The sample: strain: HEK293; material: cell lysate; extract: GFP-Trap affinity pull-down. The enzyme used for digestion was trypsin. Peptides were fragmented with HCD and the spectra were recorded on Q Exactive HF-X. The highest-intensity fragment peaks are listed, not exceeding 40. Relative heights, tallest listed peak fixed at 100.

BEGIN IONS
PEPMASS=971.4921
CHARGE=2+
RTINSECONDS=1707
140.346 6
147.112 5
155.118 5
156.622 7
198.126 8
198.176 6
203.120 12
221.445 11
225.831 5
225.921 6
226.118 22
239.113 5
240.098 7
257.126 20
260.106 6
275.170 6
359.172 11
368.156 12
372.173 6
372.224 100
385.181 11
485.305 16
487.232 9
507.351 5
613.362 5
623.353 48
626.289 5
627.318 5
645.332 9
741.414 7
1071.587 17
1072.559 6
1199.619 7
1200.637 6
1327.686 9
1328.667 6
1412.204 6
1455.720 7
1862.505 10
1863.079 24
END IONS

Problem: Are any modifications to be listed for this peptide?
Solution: No modification to report.

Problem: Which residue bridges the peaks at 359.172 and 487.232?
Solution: Gap: 128.060 | Match: glutamine (Q) | Residue mass: 128.059

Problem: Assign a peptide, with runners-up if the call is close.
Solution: VMQQQQQTTQQQLPQK
Reliability: secure

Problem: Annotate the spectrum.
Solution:
  147.112 y1
  203.120 a2
  226.118 int(PQ)
  260.106 int(MQ)
  275.170 y2
  359.172 b3
  372.224 y3
  385.181 int(QQQ)
  485.305 y4
  487.232 b4
  613.362 y5
  741.414 y6
  1071.587 y9
  1199.619 y10
  1327.686 y11

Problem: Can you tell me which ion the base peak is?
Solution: Ion y3 is the peak at m/z 372.224: the last 3 residues (PQK), charge 1+.

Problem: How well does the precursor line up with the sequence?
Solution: -2.1 ppm, based on a calculated m/z of 971.4942.

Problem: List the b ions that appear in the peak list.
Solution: b3 and b4.